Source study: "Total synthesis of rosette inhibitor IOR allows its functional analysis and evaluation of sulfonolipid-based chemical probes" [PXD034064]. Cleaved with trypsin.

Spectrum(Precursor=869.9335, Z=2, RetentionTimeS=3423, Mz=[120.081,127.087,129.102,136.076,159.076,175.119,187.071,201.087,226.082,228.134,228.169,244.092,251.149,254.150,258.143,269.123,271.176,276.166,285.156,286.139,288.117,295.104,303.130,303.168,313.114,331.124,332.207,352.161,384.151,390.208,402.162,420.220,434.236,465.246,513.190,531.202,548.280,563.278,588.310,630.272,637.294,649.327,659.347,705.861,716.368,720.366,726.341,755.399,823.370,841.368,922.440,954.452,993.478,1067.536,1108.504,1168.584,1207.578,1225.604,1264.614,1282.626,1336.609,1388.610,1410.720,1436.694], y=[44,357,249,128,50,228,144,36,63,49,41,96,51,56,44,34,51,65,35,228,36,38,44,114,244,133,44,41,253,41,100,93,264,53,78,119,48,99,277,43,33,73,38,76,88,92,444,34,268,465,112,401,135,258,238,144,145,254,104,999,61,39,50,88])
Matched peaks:
* 175.119 = y1
* 276.166 = y2
* 434.236 = y4
* 563.278 = y5
* 726.341 = y6
* 841.368 = y7
* 954.452 = y8
* 1067.536 = y9
* 1168.584 = y10
* 1225.604 = y11
* 1282.626 = y12
* 187.071 = b2
* 286.139 = b3
* 1264.614 = y12-H2O
* 1436.694 = y13-NH3
* 159.076 = a2
* 258.143 = a3
* 271.176 = int VK(+43.01)
* 288.117 = int EGT
* 136.076 = immonium Y
Candidate: ADVK(+43.01)GGTLIDYEGTTR - 0.90
Molecular formula: C73H119N21O28
Precursor error: -0.5 ppm
Intensity explained: 51%
Bond coverage: 13 of 15
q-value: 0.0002
Measured neutral mass: 1737.852 Da